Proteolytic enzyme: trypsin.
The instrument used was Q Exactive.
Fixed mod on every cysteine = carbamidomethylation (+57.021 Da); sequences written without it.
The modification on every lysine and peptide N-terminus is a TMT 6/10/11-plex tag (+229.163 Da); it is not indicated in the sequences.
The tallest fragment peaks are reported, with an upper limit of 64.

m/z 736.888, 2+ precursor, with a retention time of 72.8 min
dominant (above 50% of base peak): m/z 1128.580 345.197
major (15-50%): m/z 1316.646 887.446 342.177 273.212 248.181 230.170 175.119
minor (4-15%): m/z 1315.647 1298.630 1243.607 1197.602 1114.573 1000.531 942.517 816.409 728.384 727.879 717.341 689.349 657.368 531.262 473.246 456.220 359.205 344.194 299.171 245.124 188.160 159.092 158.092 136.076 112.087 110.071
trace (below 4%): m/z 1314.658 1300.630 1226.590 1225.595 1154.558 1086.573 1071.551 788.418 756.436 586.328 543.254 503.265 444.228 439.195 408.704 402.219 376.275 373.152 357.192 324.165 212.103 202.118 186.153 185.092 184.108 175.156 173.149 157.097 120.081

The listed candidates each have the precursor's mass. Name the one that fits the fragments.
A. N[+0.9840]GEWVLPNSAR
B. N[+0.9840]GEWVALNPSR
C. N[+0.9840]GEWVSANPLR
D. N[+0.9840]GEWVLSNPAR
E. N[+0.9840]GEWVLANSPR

N[+0.9840]GEWVALNPSR, choice B. The b and y ion matches total 11 for A, 17 for B, 11 for C, 11 for D and 15 for E.

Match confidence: 0.99
Marked peaks: 112.087 (immonium R-NH3), 157.097 (int(PS-CO)), 158.092 (y1-NH3), 159.092 (immonium W), 175.119 (y1), 184.108 (int(NP-CO)), 185.092 (int(PS)), 212.103 (int(NP)), 230.170 (intact tag), 245.124 (y2-NH3), 299.171 (int(ALN)), 342.177 (y3-NH3), 345.197 (b1), 357.192 (int(WVA)), 359.205 (y3), 373.152 (int(GEW)), 402.219 (b2), 456.220 (y4-NH3), 473.246 (y4), 503.265 (a3), 531.262 (b3), 586.328 (y5), 657.368 (y6), 689.349 (a4), 717.341 (b4), 727.879 (parent-H2O(2+)), 728.384 (parent-H2O(2+) iso1), 756.436 (y7), 788.418 (a5), 816.409 (b5), 887.446 (b6), 942.517 (y8), 1000.531 (b7), 1071.551 (y9), 1086.573 (a8), 1114.573 (b8), 1128.580 (y10)